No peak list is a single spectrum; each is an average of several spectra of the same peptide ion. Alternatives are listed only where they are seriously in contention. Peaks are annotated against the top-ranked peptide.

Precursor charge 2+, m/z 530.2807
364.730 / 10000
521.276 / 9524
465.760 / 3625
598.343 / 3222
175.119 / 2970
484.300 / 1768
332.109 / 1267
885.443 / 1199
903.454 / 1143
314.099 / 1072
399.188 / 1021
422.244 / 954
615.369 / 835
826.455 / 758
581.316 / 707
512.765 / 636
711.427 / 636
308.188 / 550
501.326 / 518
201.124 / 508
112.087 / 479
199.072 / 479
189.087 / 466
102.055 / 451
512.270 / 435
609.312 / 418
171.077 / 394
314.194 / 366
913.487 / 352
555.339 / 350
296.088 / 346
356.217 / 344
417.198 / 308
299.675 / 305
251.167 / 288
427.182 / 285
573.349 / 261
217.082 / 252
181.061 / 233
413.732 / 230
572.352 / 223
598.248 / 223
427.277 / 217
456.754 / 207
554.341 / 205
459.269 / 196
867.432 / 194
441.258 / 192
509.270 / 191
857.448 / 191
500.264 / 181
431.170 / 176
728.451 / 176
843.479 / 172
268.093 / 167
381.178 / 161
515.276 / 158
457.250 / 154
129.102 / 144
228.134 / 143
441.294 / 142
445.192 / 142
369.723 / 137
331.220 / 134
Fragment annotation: 364.730 [y6++], 521.276 [prec-H2O++], 465.760 [y8++], 598.343 [y5-NH3], 175.119 [y1], 484.300 [y4-NH3], 332.109 [b3], 885.443 [b8], 314.099 [b3-H2O], 422.244 [y7++], 615.369 [y5], 826.455 [y7-NH3], 711.427 [y6-NH3], 308.188 [y5++], 501.326 [y4], 112.087 [Imm-R-NH3], 199.072 [b2-H2O], 189.087 [a2], 102.055 [a1], 314.194 [y2-NH3], 913.487 [y8-NH3], 356.217 [y6-NH3++], 417.198 [a4], 299.675 [y5-NH3++], 251.167 [y4++], 427.182 [b4-H2O], 217.082 [b2], 413.732 [y7-NH3++], 598.248 [b6-H2O], 427.277 [y3-NH3], 456.754 [y8-H2O++], 867.432 [b8-H2O], 441.258 [internal NGLR], 857.448 [a8], 728.451 [y6], 843.479 [y7], 457.250 [y8-NH3++], 228.134 [internal IN], 445.192 [b4], 331.220 [y2]
Possible peptides:
#1 ESDINGLRR, 99%
Theoretical neutral mass: 1058.5469 Da

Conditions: Biological source: Homo sapiens. Fragmentation by HCD.